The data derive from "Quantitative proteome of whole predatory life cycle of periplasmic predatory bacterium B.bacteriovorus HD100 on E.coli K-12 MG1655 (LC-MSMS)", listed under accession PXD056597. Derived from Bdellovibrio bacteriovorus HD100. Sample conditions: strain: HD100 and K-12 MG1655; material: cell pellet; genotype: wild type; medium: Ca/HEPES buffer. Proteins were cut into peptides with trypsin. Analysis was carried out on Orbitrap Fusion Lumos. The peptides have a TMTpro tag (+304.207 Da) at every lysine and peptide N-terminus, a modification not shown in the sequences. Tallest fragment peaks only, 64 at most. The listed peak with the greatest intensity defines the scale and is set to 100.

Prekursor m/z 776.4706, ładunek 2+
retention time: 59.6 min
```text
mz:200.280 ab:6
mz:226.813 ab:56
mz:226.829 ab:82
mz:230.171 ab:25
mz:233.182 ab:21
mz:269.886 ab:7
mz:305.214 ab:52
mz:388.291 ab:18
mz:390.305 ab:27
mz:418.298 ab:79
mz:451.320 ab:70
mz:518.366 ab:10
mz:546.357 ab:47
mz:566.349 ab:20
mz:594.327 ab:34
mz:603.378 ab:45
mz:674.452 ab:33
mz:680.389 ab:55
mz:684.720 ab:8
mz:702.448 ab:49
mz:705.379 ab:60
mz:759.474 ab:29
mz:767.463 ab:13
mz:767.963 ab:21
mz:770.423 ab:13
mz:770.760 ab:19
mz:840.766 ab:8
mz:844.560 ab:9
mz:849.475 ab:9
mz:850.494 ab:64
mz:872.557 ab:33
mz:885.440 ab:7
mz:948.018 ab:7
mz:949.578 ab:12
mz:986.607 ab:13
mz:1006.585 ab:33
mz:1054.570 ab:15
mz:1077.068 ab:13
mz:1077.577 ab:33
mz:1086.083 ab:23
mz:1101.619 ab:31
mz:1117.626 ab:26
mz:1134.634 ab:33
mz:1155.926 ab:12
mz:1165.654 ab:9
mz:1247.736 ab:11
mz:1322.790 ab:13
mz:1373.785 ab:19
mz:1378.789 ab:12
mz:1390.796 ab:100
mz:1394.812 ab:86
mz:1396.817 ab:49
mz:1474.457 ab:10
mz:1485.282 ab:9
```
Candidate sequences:
  LQGVGINDK (prob. 99%)
Modifications: only the fixed ones | Elemental formula: C56[13C]14H120N14[15N]4O20 | Calculated monoisotopic mass: 1550.9277 Da | Share of listed intensity explained: 50% | Bonds covered: 8 of 8 | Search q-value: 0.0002 | Protein match: DNA-directed RNA polymerase subunit beta' (rpoC, Q6MJ10) | Location: 1223-1231
What each peak is: 418.298 b1, 451.320 y1, 850.494 y5, 680.389 y3, 305.214 cleaved tag, 702.448 b4, 546.357 b2, 603.378 b3, 1006.585 y7, 872.557 b6, 1134.634 y8, 674.452 a4, 1101.619 b8, 759.474 b5, 390.305 a1, 1117.626 y8-NH3, 767.963 precursor-NH3^2+, 566.349 y2, 986.607 b7, 767.463 precursor-H2O^2+, 518.366 a2, 844.560 a6